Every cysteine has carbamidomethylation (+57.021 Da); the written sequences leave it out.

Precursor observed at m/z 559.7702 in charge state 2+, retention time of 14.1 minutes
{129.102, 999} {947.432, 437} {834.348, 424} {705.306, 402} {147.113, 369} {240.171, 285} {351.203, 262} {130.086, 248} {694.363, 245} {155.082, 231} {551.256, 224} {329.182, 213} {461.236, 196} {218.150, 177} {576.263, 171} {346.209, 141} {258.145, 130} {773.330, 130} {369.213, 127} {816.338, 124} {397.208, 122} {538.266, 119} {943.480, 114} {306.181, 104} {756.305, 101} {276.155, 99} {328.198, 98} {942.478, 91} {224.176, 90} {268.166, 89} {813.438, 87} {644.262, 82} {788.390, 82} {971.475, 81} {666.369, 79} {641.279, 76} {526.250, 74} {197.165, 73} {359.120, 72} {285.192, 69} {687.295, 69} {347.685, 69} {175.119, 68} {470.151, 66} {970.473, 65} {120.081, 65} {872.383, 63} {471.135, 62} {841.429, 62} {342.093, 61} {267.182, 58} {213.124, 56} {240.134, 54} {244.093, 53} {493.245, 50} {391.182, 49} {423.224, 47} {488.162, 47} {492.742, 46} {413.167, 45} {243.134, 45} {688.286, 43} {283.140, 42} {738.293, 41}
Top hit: (+43.01)-KLEEDDQAK - very strong, 99%
Modified residues: carbamylation on the N-terminus
Chemical formula: C45H75N13O20
Calculated mass: 1117.5251 Da
Share of listed intensity explained: 60%
Protein: YEATS domain-containing protein 4 (YEATS4, O95619)
Residues: 217-225
Taxon: Homo sapiens
Residues whose order the peaks leave open: none
Peak labels: [(129.102, "y1-H2O"), (130.086, "y1-NH3"), (147.113, "y1"), (218.150, "y2"), (243.134, "int. LE"), (244.093, "int. DQ"), (267.182, "b2-H2O"), (268.166, "b2-NH3"), (285.192, "b2"), (328.198, "y3-H2O"), (329.182, "y3-NH3"), (346.209, "y3"), (359.120, "int. DDQ"), (397.208, "b3-NH3"), (461.236, "y4"), (488.162, "int. EDDQ"), (526.250, "b4-NH3"), (551.256, "precursor-NH3++"), (576.263, "y5"), (641.279, "b5-NH3"), (687.295, "y6-H2O"), (705.306, "y6"), (756.305, "b6-NH3"), (773.330, "b6"), (816.338, "y7-H2O"), (834.348, "y7"), (947.432, "y8")]

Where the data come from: The sample is from Homo sapiens. Recorded for this sample: clinical group: histologically normal; time: adult; material: CD4+ T cells; extract: basic reversed-phase peptide fractionation; method: basic reversed-phase fractionation, LTQ Orbitrap Elite; fraction: 15. Digestion protease: trypsin. Frag. method: HCD.